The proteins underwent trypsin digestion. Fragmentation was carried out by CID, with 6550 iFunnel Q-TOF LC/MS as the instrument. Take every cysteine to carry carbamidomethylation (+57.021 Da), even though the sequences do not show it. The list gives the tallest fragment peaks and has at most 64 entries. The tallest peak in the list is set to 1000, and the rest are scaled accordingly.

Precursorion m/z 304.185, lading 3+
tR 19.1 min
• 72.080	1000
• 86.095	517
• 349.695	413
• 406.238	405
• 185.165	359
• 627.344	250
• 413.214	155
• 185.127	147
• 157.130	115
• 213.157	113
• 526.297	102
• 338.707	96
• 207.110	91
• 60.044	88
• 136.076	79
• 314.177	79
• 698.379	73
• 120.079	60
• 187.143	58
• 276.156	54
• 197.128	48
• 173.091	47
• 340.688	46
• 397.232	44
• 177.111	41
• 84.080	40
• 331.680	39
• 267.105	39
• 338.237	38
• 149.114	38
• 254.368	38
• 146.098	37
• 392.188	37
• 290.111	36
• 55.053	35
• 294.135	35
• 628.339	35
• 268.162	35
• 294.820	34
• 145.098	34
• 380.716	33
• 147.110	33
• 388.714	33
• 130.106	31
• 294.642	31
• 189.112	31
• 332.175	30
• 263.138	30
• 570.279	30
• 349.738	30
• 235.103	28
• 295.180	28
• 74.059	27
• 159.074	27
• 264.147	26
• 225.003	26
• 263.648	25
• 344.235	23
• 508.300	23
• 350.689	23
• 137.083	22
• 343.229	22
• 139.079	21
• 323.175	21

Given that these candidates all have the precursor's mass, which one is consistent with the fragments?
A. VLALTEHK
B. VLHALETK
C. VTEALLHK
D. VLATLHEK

Option D.

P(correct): 0.99
Ion assignments:
* 72.080 = imm(V)
* 74.059 = y1(2+)
* 84.080 = imm(K-17)
* 86.095 = imm(L/I)
* 145.098 = internal AT-28
* 147.110 = y1
* 173.091 = internal AT
* 185.127 = internal LA
* 185.165 = a2
* 207.110 = y3(2+)
* 213.157 = b2
* 263.648 = y4(2+)
* 276.156 = y2
* 314.177 = y5(2+)
* 340.688 = y6-18(2+)
* 349.695 = y6(2+)
* 397.232 = y7-18(2+)
* 406.238 = y7(2+)
* 413.214 = y3
* 526.297 = y4
* 627.344 = y5
* 698.379 = y6